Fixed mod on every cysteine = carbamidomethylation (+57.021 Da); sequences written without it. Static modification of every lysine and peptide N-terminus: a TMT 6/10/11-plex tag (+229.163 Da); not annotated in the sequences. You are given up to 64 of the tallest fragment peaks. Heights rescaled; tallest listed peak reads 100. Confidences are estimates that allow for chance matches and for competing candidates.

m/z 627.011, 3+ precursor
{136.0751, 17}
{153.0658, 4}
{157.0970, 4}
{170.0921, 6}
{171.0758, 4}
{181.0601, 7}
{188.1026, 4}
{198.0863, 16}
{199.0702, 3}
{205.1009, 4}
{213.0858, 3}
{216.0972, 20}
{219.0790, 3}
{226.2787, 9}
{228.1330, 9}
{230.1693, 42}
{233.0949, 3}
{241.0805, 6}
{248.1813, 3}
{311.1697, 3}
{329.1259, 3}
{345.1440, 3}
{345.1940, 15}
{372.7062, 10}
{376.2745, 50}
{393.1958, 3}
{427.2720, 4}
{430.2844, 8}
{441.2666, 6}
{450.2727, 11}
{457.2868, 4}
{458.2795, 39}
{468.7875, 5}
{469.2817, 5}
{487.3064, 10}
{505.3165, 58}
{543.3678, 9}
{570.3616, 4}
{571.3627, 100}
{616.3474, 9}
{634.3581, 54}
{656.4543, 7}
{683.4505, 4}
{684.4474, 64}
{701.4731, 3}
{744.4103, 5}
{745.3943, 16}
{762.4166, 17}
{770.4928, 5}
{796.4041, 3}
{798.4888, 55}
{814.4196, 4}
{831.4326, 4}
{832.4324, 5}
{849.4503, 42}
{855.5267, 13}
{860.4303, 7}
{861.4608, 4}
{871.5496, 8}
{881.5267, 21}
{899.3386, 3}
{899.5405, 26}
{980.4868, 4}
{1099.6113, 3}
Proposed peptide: DLLLNTMSQEEK
Certainty: 99%
Matched intensity: 82%
Taxon: Homo sapiens
Neutral mass: 1878.011 Da
Ion assignments:
188.1026	int(NT-CO)
198.0863	int(NT-H2O)
205.1009	int(TM-CO)
216.0972	int(NT)
219.0790	int(MS)
228.1330	int(LN)
230.1693	tag ion
233.0949	int(TM)
345.1940	b1
372.7062	y4-H2O(2+)
376.2745	y1
430.2844	a2
458.2795	b2
487.3064	y2-H2O
505.3165	y2
543.3678	a3
571.3627	b3
616.3474	y3-H2O
634.3581	y3
656.4543	a4
684.4474	b4
744.4103	y4-H2O
745.3943	y4-NH3
762.4166	y4
770.4928	a5
798.4888	b5
831.4326	y5-H2O
832.4324	y5-H2O M+1
849.4503	y5
881.5267	b6-H2O
899.5405	b6
980.4868	y6

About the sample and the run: Taxonomy: Homo sapiens. Proteolysis: trypsin. Instrument: Orbitrap Fusion (fragmentation by HCD).